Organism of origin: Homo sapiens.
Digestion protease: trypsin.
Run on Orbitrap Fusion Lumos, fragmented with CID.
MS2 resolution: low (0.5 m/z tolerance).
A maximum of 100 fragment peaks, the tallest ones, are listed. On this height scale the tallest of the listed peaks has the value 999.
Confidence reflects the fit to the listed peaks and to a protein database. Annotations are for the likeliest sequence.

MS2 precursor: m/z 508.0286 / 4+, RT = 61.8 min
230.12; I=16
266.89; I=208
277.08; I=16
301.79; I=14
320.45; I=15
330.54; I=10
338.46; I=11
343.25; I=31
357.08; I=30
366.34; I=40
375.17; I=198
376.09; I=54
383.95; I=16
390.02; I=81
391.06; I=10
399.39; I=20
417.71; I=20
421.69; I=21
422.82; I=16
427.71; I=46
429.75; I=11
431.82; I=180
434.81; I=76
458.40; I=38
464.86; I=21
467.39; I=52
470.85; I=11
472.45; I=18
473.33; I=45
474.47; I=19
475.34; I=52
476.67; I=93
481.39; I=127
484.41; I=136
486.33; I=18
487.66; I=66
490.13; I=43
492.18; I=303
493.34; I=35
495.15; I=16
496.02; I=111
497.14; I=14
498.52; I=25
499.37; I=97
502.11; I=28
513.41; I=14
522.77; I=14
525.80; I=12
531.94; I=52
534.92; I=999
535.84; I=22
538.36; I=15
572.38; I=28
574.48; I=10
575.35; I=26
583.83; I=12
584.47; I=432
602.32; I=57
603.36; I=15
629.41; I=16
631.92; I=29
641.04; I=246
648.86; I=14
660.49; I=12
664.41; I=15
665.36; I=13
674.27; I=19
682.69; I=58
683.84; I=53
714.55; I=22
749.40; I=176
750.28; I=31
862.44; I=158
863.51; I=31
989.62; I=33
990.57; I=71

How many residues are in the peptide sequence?
The peptide has 13 residues.

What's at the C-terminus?
Residue: lysine (K).

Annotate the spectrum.
375.17 → b4 2+
390.02 → y8 3+
399.39 → y4 2+
431.82 → b5 2+
434.81 → y5 2+
473.33 → b2
474.47 → b2 isotope
476.67 → y10 3+
481.39 → b6 2+
484.41 → y6 2+
531.94 → b7 2+
534.92 → y7 2+
584.47 → y8 2+
602.32 → b3
603.36 → b3 isotope
641.04 → y9 2+
714.55 → y10 2+
749.40 → b4
750.28 → b4 isotope
862.44 → b5
863.51 → b5 isotope

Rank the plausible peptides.
(+229.16)-ENEM(+15.99)LVTVAHFHK(+229.16) [0.99]